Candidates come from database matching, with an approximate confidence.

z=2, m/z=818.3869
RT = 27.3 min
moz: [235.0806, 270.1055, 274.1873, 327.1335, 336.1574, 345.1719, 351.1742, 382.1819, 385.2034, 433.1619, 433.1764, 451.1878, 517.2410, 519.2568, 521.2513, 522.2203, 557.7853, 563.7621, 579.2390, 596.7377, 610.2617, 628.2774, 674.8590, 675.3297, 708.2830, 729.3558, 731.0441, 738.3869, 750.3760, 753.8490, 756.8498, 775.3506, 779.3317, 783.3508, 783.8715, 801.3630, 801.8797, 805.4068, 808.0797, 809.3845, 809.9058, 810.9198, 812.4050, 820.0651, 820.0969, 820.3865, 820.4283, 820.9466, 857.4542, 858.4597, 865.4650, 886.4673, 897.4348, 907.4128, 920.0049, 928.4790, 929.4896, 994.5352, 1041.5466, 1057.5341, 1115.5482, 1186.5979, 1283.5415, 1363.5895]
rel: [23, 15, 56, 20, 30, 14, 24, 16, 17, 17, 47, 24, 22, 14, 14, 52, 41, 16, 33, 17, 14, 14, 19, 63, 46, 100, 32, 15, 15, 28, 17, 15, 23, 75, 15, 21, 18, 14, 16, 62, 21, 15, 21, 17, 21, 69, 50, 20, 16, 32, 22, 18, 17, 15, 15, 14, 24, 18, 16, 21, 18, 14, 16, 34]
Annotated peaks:
b3-H2O+	270.1055
y2+	274.1873
b4-H2O+	433.1764
b4+	451.1878
b5+	522.2203
y10++	557.7853
b6+	579.2390
b7+	708.2830
y6+	729.3558
b8+	779.3317
p-H2O++	809.3845
y7+	857.4542
b9+	907.4128
y8+	928.4790
y9+	1057.5341
Proposed peptide: [Acetyl]-GTSYAGEAKPDQDVR, 0.99
PTMs: acetylation on the N-terminus
Formula: C68H106N20O27
Calculated monoisotopic mass: 1634.7536 Da
Matched intensity: 34%
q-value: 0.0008
Order not fixed by the main ion series: G1-Y4, P10-D13, V14-R15

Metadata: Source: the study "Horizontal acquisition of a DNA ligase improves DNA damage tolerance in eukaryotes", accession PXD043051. Sample species: Adineta vaga. Experimental condition: material: whole animal soluble protein extract. The digest was prepared with trypsin. Instrument = timsTOF Pro.